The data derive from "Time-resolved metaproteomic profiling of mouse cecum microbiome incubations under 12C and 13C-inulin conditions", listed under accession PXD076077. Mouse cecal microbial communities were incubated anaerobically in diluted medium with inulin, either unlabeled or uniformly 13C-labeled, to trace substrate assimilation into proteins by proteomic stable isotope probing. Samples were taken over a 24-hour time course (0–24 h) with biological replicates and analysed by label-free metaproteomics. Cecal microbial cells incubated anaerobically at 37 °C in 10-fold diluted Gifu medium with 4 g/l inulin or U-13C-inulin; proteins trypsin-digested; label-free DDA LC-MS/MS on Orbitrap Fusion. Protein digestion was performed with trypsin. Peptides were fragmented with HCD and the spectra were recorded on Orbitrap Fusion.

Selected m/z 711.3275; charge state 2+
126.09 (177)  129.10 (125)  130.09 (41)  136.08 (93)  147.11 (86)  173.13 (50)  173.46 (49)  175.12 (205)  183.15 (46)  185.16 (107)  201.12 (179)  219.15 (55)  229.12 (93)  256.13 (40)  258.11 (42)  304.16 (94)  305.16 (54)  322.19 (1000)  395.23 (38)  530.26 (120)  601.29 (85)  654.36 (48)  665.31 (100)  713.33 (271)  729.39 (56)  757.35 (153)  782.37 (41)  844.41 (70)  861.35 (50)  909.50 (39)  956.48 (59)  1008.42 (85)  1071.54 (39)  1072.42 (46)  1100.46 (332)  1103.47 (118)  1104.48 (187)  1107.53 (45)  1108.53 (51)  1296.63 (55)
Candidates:
1. EQLRDDMPDFR | 0.90
Modified residues: none | Formula: C59H92N18O21S | Calculated monoisotopic mass: 1420.6405 Da | Precursor error: -0.0 ppm | Intensity explained: 41% | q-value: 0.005 | Precursor neutral mass: 1420.640 Da
Ion assignments:
- y1, 175.12
- b2, 258.11
- y2-NH3, 305.16
- y2, 322.19
- y5, 665.31
- b6, 757.35
- b9, 1100.46